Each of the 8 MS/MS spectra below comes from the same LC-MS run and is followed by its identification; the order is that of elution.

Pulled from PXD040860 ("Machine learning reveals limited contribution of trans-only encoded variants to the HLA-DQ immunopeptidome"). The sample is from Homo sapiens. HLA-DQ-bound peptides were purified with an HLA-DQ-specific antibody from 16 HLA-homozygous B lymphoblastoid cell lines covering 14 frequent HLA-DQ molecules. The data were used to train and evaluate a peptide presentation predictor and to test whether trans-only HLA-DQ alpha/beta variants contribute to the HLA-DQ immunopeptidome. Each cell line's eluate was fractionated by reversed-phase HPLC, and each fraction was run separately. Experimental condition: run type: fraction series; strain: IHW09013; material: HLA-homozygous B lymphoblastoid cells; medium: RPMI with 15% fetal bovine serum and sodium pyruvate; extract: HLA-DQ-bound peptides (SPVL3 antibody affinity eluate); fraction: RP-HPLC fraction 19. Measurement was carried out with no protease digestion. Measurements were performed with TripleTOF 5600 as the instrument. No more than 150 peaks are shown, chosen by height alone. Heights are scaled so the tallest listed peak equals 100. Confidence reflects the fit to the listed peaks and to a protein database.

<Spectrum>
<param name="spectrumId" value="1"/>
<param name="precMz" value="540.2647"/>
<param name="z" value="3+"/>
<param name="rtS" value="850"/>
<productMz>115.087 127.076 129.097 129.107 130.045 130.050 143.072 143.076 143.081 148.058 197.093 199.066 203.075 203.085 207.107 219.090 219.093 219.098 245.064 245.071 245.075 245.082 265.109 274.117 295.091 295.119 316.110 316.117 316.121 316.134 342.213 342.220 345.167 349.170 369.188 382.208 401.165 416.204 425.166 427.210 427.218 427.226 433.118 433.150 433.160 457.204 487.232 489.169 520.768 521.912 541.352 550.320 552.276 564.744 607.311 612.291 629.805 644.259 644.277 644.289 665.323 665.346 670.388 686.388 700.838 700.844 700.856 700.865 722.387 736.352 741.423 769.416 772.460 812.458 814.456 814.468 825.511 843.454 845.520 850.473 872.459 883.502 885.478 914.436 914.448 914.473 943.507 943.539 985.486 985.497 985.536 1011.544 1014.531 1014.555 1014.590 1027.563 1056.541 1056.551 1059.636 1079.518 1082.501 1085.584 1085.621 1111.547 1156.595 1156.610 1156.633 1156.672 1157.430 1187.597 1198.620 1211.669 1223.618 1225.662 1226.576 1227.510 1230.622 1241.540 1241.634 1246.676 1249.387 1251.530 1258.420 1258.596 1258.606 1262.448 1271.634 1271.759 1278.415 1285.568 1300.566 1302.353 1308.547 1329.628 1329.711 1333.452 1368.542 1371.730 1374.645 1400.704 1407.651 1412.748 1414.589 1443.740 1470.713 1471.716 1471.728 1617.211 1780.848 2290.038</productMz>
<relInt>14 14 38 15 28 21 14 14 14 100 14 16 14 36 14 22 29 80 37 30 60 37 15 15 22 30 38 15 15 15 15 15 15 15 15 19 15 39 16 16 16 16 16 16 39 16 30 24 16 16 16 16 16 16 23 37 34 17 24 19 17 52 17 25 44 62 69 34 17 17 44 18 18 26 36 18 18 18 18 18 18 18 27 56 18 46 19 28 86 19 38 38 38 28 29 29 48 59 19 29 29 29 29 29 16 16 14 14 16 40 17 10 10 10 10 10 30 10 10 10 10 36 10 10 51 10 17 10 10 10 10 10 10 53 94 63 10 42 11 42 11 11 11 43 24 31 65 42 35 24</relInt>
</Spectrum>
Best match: DEAEKAKAAAMAAAAAE
Conf.: very strong, 99%
Other contenders: nothing close
Modifications: none; Share of listed intensity explained: 21%; Bond coverage: 10 of 16
Peak labels:
148.058 → y1
219.098 → y2
245.075 → b2
316.110 → b3
644.289 → b6
914.448 → b9
985.497 → b10
1187.597 → b12
1258.606 → b13
629.805 → b13^2
1329.628 → b14
665.323 → b14^2
1400.704 → b15
700.844 → b15^2
1471.716 → b16
736.352 → b16^2
130.050 → y1-H2O
1156.610 → y13-H2O
1241.540 → b13-NH3
1230.622 → a13
1443.740 → a16
274.117 → internal-AAM
342.213 → internal-AKAA

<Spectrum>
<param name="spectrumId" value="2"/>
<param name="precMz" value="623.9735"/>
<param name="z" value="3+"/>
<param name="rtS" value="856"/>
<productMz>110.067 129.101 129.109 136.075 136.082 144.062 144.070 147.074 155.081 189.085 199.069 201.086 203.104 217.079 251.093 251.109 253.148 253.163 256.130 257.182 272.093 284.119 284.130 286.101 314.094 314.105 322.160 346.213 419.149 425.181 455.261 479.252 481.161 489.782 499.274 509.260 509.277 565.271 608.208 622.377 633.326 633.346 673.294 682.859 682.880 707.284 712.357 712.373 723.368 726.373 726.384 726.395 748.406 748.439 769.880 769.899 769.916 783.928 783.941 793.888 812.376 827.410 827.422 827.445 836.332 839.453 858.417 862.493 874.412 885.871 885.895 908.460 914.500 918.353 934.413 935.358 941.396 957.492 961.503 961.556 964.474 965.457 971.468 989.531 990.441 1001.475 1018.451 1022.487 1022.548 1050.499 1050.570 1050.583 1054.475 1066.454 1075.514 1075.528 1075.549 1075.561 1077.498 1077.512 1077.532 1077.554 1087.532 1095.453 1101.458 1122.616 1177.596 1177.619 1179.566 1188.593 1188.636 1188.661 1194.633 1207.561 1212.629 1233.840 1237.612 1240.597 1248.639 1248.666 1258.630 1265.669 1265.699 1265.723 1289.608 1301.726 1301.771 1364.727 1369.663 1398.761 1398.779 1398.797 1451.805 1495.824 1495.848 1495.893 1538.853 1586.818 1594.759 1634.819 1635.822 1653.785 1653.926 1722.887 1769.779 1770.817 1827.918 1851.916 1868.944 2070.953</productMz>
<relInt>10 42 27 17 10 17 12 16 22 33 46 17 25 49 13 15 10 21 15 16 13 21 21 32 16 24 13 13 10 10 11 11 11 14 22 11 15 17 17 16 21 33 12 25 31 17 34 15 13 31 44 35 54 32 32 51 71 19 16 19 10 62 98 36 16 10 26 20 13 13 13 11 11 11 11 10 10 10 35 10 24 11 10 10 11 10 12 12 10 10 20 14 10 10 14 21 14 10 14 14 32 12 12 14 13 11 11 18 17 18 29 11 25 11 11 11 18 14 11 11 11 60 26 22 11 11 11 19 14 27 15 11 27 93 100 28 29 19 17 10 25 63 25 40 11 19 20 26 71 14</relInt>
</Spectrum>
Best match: DTDSSVASEVRSGYRIQ
Conf.: very strong, 99%
Other contenders: nothing close
Modifications: none; Share of listed intensity explained: 23%; Bond coverage: 9 of 16
Peak labels:
147.074 → y1
723.368 → y6
489.782 → y8^2
1194.633 → y10
1265.669 → y11
633.326 → y11^2
1364.727 → y12
682.859 → y12^2
1451.805 → y13
726.384 → y13^2
1538.853 → y14
769.899 → y14^2
1653.785 → y15
827.410 → y15^2
217.079 → b2
419.149 → b4
961.503 → y8-NH3
1177.619 → y10-NH3
1248.639 → y11-NH3
1635.822 → y15-H2O
199.069 → b2-H2O
314.094 → b3-H2O
565.271 → b11-H2O^2
189.085 → a2
136.075 → imm. Y

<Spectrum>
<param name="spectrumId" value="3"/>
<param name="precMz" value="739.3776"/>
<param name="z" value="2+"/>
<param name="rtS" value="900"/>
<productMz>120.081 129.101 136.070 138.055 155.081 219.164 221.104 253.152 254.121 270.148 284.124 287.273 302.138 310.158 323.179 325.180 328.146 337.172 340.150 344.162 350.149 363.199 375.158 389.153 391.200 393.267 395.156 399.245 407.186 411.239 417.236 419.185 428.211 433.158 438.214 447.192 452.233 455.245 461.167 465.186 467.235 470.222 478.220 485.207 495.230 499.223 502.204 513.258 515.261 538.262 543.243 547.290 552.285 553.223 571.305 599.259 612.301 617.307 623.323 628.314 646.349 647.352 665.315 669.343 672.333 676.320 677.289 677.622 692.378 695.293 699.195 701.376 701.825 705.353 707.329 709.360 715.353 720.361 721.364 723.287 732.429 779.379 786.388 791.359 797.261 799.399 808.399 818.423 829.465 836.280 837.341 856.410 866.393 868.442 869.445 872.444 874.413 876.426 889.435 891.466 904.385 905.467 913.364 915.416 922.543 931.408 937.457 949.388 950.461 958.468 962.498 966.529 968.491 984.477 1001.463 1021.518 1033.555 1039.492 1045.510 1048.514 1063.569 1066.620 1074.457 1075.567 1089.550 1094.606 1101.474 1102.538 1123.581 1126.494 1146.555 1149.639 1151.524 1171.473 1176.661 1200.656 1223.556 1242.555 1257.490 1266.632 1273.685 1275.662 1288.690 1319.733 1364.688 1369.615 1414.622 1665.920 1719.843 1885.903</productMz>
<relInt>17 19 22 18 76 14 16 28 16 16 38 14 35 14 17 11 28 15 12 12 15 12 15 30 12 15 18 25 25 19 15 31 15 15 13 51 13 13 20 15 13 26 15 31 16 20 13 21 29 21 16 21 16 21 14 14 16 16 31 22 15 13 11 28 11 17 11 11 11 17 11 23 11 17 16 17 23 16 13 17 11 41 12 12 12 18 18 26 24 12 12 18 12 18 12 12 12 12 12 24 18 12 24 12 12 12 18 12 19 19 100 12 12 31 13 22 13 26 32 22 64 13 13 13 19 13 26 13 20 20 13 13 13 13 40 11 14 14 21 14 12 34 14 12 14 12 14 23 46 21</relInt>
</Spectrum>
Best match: SDVITGSIQVSSRE
Conf.: very strong, 99%
Other contenders: nothing close
Modifications: none; Share of listed intensity explained: 15%; Bond coverage: 9 of 13
Peak labels:
391.200 → y3
478.220 → y4
705.353 → y6
818.423 → y7
905.467 → y8
962.498 → y9
1063.569 → y10
1176.661 → y11
1275.662 → y12
302.138 → b3
1045.510 → y10-H2O
284.124 → b3-H2O

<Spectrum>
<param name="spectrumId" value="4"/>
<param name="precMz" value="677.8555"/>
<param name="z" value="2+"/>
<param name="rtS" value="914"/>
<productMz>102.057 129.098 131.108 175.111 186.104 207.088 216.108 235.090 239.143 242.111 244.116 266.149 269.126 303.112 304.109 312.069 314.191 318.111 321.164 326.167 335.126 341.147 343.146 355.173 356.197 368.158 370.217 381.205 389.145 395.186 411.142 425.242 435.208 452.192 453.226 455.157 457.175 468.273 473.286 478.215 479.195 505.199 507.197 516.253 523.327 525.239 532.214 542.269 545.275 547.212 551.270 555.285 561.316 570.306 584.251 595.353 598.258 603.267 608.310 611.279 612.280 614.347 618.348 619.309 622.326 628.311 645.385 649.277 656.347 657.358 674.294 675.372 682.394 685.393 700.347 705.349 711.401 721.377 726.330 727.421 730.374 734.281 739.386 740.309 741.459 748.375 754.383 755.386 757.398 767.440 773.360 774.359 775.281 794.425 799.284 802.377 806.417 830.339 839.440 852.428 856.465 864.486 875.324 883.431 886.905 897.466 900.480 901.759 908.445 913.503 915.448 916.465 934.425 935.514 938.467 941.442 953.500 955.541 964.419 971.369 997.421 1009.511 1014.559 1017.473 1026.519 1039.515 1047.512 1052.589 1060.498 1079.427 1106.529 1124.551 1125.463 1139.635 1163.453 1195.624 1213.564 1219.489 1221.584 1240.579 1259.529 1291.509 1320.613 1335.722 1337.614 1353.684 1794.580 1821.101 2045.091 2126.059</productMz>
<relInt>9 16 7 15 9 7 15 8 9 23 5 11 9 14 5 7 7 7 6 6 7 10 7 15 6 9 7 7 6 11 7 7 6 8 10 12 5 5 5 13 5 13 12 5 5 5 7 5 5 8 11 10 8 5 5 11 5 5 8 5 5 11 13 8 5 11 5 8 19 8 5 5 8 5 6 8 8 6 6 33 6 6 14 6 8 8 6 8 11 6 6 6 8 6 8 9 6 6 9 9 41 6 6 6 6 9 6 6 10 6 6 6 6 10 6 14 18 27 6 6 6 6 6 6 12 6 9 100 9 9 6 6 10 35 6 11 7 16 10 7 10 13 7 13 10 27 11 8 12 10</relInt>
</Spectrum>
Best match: TNSPVELREPNV
Conf.: very strong, 99%
Other contenders: nothing close
Modifications: none; Share of listed intensity explained: 26%; Bond coverage: 9 of 11
Peak labels:
614.347 → y5
727.421 → y6
856.465 → y7
955.541 → y8
1052.589 → y9
1139.635 → y10
570.306 → y10^2
216.108 → b2
628.311 → b6
897.466 → b8
1026.519 → b9
619.309 → b11^2
839.440 → y7-NH3
938.467 → y8-NH3
561.316 → y10-H2O^2
618.348 → y11-H2O^2
611.279 → b6-NH3
1009.511 → b9-NH3
1106.529 → b10-NH3
341.147 → internal-EPN
102.057 → imm. E

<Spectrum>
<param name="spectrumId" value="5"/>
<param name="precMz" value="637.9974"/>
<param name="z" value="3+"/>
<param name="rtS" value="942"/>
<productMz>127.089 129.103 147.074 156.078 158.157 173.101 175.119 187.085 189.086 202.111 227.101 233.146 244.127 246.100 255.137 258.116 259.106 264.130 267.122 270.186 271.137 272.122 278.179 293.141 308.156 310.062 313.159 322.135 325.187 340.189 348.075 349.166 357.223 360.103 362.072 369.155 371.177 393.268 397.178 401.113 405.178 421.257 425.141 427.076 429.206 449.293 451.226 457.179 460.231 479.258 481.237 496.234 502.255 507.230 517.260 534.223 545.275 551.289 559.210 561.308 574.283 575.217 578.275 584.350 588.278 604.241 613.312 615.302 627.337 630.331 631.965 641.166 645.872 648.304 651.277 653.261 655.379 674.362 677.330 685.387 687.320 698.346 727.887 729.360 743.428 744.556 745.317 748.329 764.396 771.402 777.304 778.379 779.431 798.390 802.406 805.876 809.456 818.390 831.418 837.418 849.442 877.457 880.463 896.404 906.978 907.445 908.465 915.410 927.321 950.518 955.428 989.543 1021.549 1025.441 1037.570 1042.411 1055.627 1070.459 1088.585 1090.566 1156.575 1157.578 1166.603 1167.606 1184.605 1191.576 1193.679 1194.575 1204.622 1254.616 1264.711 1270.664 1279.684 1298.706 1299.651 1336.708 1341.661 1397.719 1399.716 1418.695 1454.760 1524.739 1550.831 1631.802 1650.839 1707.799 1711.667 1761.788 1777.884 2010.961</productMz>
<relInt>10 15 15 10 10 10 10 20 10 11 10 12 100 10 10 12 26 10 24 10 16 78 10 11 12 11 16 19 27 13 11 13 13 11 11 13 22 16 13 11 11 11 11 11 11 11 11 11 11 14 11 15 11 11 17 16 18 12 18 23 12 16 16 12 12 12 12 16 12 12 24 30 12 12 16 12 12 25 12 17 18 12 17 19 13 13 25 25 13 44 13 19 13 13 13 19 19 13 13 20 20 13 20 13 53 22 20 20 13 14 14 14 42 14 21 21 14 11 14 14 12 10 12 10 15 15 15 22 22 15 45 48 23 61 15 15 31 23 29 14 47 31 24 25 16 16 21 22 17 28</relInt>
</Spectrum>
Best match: VDGVNYASITRNQHIPQ
Conf.: very strong, 99%
Other contenders: nothing close
Modifications: none; Share of listed intensity explained: 21%; Bond coverage: 10 of 16
Peak labels:
147.074 → y1
244.127 → y2
357.223 → y3
1193.679 → y10
1264.711 → y11
771.402 → y13^2
849.442 → y15^2
906.978 → y16^2
272.122 → b3
648.304 → b6
1418.695 → b13
778.379 → b14^2
227.101 → y2-NH3
340.189 → y3-NH3
1088.585 → y9-H2O
545.275 → y9-NH3^2
1524.739 → y13-NH3
1650.839 → b15-H2O
271.137 → internal-GVN
322.135 → internal-YAS

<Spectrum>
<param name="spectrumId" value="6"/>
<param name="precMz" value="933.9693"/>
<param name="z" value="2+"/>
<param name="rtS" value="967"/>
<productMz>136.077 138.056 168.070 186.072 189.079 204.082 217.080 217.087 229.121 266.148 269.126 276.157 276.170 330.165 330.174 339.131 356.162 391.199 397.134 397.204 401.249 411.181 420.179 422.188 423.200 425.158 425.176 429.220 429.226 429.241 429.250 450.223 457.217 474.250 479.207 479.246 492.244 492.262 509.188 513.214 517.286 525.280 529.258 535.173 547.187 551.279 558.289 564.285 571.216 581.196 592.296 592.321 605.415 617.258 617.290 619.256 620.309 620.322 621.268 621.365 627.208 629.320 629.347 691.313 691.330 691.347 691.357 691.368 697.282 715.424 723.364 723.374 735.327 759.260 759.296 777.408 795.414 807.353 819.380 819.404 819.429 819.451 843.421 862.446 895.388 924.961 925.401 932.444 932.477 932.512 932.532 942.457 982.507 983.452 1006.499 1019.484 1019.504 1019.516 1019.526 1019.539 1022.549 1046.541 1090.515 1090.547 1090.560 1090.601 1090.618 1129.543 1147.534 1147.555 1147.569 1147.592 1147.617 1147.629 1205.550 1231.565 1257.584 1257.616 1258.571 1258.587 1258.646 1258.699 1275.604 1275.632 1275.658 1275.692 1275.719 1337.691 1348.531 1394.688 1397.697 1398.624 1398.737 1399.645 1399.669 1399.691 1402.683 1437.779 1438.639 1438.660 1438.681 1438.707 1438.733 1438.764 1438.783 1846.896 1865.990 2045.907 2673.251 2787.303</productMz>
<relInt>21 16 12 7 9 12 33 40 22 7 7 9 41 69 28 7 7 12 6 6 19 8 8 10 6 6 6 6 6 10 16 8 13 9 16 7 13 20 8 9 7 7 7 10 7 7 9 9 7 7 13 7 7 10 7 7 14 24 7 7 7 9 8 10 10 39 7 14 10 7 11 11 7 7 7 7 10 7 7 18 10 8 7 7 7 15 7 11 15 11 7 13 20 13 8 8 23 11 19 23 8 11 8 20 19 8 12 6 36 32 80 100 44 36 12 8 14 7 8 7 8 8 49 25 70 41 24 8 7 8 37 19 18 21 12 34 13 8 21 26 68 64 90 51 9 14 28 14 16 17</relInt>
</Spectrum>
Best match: TDLVYQGASLQAQTDRT
Conf.: very strong, 99%
Other contenders: nothing close
Modifications: none; Share of listed intensity explained: 21%; Bond coverage: 13 of 16
Peak labels:
276.170 → y2
391.199 → y3
492.244 → y4
620.309 → y5
691.330 → y6
819.404 → y7
1019.516 → y9
1090.547 → y10
1147.569 → y11
1275.632 → y12
1438.681 → y13
217.080 → b2
330.165 → b3
429.241 → b4
592.296 → b5
777.408 → b7
474.250 → y4-H2O
1129.543 → y11-H2O
1257.584 → y12-H2O
1258.571 → y12-NH3
629.320 → y12-H2O^2
924.961 → p-H2O^2
136.077 → imm. Y
1258.587 → y12-H2O isotope

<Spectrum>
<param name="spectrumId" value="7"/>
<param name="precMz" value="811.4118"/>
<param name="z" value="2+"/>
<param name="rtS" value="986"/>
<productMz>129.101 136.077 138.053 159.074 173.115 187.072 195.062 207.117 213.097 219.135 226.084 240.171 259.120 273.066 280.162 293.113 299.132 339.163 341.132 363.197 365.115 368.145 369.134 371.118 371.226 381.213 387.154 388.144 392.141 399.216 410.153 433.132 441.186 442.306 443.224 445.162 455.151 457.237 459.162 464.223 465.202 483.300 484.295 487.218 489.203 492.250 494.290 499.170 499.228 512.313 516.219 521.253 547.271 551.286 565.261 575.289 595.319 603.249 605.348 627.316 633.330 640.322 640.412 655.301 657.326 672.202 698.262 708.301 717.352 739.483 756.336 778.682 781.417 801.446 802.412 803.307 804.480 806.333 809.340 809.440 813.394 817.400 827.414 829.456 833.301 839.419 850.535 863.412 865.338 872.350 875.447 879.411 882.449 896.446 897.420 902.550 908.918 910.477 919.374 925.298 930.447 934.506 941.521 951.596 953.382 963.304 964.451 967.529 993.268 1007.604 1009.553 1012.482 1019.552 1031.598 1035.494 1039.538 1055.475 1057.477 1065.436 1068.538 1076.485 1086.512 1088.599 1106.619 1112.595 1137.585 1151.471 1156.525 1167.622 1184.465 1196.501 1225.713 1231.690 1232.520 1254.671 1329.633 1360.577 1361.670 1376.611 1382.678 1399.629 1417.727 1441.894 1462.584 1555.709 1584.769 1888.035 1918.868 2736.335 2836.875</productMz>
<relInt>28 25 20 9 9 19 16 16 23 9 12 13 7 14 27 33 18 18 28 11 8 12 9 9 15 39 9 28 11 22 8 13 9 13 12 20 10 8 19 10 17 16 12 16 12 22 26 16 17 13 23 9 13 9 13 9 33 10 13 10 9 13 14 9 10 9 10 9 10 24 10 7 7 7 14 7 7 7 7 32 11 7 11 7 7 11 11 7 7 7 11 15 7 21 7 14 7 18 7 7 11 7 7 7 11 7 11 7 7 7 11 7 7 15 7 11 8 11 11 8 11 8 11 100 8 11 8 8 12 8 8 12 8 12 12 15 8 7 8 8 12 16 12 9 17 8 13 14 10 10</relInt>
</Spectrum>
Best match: ASDNQPTVTIKVYEG
Conf.: very strong, 99%
Other contenders: nothing close
Modifications: none; Share of listed intensity explained: 23%; Bond coverage: 8 of 14
Peak labels:
368.145 → y3
595.319 → y5
809.440 → y7
1009.553 → y9
1106.619 → y10
159.074 → b2
388.144 → b4
516.219 → b5
813.394 → b8
1254.671 → b12
1417.727 → b13
187.072 → y2-H2O
1088.599 → y10-H2O
371.118 → b4-NH3
499.170 → b5-NH3
897.420 → b9-NH3
1137.585 → b11-H2O
802.412 → p-H2O^2
442.306 → internal-VTIK
445.162 → internal-SDNQ
512.313 → internal-PTVTI
640.412 → internal-PTVTIK
136.077 → imm. Y

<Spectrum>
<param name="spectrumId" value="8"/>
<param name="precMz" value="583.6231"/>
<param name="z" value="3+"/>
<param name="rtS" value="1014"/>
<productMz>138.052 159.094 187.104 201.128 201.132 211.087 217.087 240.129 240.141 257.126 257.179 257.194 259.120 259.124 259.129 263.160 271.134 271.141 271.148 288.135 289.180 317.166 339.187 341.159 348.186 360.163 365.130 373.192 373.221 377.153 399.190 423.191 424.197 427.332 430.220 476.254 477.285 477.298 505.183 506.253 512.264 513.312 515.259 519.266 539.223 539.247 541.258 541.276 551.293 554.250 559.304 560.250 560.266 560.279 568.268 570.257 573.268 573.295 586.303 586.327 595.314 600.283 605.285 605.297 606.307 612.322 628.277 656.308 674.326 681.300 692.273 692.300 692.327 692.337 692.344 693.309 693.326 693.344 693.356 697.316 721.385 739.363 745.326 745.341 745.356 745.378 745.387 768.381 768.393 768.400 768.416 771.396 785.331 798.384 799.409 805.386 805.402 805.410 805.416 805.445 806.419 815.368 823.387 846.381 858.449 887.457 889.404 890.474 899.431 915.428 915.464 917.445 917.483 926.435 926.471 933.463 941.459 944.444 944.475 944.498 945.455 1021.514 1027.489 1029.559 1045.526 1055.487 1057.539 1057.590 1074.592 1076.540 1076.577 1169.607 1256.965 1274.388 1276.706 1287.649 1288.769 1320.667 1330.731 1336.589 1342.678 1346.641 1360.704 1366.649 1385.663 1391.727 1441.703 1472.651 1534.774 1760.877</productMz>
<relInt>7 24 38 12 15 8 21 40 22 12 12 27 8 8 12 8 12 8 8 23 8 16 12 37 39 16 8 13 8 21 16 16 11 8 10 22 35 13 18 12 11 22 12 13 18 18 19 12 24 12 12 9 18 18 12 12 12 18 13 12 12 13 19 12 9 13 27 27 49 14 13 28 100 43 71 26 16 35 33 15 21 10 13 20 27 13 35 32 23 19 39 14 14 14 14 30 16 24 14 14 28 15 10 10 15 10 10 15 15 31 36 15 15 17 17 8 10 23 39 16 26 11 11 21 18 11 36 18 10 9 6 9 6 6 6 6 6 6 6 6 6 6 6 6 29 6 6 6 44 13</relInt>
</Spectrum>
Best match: WTAVDTAAQISEQKSN
Conf.: very strong, 99%
Other contenders: nothing close
Modifications: none; Share of listed intensity explained: 21%; Bond coverage: 10 of 15
Peak labels:
348.186 → y3
476.254 → y4
605.285 → y5
692.327 → y6
805.402 → y7
933.463 → y8
288.135 → b2
573.268 → b5
674.326 → b6
745.356 → b7
944.444 → b9
1057.539 → b10
915.464 → y8-H2O
341.159 → b3-H2O
656.308 → b6-H2O
798.384 → b8-H2O
926.435 → b9-H2O
271.141 → internal-AAQ
159.094 → imm. W
945.455 → b9 isotope